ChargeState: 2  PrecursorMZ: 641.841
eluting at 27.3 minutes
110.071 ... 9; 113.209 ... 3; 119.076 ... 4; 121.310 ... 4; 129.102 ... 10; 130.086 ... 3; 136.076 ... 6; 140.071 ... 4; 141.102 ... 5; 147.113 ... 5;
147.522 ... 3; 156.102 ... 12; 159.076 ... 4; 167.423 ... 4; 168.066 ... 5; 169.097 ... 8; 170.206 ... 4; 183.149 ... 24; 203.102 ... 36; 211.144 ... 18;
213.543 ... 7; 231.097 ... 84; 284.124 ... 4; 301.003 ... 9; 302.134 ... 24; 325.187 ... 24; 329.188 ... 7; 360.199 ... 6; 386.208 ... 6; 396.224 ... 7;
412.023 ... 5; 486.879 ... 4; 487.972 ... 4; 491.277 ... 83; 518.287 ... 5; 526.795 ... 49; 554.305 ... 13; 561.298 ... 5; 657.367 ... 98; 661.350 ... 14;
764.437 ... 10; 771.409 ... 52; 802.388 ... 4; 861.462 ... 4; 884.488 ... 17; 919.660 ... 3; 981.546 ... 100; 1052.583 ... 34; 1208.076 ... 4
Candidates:
1. TEAPLNPK[+72.0211]ANR, 0.90
Modifications: lactylation on K8; Formula: C54H91N17O19; Calculated mass: 1281.6677 Da; Neutral mass: 1281.667 Da; Peptide ends: one end was not made by the enzyme
Annotated peaks: 141.102 internal AP-CO, 169.097 internal AP, 183.149 internal PL-CO, 203.102 a2, 211.144 internal PL, 231.097 b2, 284.124 b3-H2O, 302.134 b3, 325.187 internal PLN, 329.188 y5^2+, 360.199 y3, 386.208 y6^2+, 396.224 internal APLN, 491.277 y8^2+, 518.287 y9-NH3^2+, 526.795 y9^2+, 657.367 y5, 771.409 y6, 884.488 y7, 981.546 y8, 1052.583 y9

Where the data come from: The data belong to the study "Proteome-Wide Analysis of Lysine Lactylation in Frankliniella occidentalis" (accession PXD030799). Biological source: Frankliniella sp. BIOUG14947-G11. Sample conditions: material: whole insect; extract: anti-lactyllysine immunoaffinity enrichment. The proteins were cleaved with trypsin. Run on Q Exactive HF, fragmented with HCD.